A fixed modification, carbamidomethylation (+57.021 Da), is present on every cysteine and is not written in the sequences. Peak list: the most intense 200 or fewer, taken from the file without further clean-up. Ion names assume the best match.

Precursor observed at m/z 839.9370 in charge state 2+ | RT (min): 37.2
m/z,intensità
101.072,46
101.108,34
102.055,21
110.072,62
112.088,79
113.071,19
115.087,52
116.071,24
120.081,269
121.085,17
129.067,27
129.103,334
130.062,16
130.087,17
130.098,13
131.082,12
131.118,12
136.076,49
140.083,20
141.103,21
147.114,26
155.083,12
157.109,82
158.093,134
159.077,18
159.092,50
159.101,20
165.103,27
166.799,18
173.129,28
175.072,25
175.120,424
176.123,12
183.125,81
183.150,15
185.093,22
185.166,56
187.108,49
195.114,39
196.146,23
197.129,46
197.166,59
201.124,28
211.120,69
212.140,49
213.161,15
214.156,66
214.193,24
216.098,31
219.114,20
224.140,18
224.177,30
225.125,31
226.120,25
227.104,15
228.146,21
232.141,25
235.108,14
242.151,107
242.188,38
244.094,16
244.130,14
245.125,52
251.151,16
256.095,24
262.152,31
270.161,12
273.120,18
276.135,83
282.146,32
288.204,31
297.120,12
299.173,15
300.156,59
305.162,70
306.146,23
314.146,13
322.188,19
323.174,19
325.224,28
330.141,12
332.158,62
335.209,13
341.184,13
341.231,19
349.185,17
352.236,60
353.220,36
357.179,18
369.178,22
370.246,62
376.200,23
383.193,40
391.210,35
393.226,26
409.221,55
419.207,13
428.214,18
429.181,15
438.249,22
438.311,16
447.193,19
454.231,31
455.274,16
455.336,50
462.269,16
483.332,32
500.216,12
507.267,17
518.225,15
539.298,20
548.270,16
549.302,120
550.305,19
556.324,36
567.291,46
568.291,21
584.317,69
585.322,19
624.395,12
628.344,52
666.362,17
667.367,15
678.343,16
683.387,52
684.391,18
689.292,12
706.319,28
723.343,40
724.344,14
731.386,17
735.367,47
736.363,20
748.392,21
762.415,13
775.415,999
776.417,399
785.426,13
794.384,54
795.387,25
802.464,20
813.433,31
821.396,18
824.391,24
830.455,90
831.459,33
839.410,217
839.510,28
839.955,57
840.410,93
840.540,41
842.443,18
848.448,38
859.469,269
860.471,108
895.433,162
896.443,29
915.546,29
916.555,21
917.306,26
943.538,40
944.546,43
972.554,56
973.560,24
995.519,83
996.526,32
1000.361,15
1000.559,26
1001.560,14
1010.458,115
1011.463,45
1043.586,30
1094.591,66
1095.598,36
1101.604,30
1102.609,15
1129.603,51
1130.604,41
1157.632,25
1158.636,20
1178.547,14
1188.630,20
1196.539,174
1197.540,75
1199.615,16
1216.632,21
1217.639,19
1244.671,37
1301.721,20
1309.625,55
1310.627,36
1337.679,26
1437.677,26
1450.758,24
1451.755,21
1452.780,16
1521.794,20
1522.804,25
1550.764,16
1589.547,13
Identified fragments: 175.12: y1+ +R, 322.19: y2+ +F, 409.22: y3+ +S, 723.34: y6+ +GQE, 794.38: y7+ +A, 895.43: y8+ +T, 1010.46: y9+ +D, 1196.54: y10+ +W, 1309.63: y11+ +I, 1437.68: y12+ +Q, 1550.76: y13+ +L, 242.19: b2+ +KL, 370.25: b3+ +Q, 483.33: b4+ +I, 157.11: y1-H2O+, 158.09: y1-NH3+, 305.16: y2-NH3+, 391.21: y3-H2O+, 706.32: y6-NH3+, 224.18: b2-H2O+, 352.24: b3-H2O+, 353.22: b3-NH3+, 101.11: a1+, 214.19: a2+, 455.34: a4+, 101.07: immonium Q, 102.06: immonium E, 112.09: immonium R-NH3, 120.08: immonium F, 159.09: immonium W, 121.09: immonium F 13C, 176.12: y1+ 13C, 724.34: y6+ 13C, 795.39: y7+ 13C, 896.44: y8+ 13C, 1011.46: y9+ 13C, 1197.54: y10+ 13C, 1310.63: y11+ 13C
Possible peptides: {"KLQIWDTAGQESFR": "high"}
Modified residues: none
Chemical formula: C75H115N21O23
Precursor mass error: +7.1 ppm
Explained intensity: 27%

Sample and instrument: Derived from Homo sapiens. Sample conditions: clinical group: histologically normal; time: adult; material: B cells; extract: basic reversed-phase peptide fractionation; method: basic reversed-phase fractionation, LTQ Orbitrap Velos; fraction: 21. Fragmentation = HCD.